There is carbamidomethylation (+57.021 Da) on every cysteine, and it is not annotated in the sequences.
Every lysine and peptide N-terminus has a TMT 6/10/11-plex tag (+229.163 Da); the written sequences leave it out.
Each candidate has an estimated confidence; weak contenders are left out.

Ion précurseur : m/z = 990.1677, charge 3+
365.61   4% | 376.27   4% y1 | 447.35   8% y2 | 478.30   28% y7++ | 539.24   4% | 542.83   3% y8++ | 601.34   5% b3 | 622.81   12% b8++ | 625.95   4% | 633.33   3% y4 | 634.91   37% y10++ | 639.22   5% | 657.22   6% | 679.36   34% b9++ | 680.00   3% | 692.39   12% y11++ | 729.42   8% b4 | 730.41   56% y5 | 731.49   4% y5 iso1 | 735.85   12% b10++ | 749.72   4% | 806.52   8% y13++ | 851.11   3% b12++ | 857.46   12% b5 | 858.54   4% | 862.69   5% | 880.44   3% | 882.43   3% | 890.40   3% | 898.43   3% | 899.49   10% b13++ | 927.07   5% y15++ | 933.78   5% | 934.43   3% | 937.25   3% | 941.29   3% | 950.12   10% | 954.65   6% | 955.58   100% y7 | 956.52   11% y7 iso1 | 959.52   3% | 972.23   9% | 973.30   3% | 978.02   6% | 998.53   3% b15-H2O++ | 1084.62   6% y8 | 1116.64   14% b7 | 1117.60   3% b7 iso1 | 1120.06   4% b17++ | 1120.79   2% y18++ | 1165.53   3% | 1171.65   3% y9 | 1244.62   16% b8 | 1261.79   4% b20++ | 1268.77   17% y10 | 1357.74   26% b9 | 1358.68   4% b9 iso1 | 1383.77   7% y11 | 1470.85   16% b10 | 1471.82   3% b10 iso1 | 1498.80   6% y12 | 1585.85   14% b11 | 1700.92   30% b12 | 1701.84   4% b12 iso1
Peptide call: ELEQQMQQILDDPSEPQPGEAK 0.99
Protein match: Carnitine O-palmitoyltransferase 1, liver isoform (Cpt1a, P32198); Residues: 358-379; Taxon: Rattus norvegicus

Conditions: The sample is from Rattus norvegicus. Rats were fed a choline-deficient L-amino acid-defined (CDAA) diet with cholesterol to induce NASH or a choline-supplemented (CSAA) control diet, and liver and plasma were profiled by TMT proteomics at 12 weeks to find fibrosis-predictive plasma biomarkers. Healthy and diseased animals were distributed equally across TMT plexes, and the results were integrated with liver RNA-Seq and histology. Sample details: strain: Han Wistar (RjHan:WI); time: 12 weeks on diet; diet: CDAA and CSAA animals mixed in one TMT plex. Protease: trypsin. Fragment spectra were generated by CID and measured on Orbitrap Fusion Lumos. Fragments were measured at unit resolution, so match them within 0.5 m/z.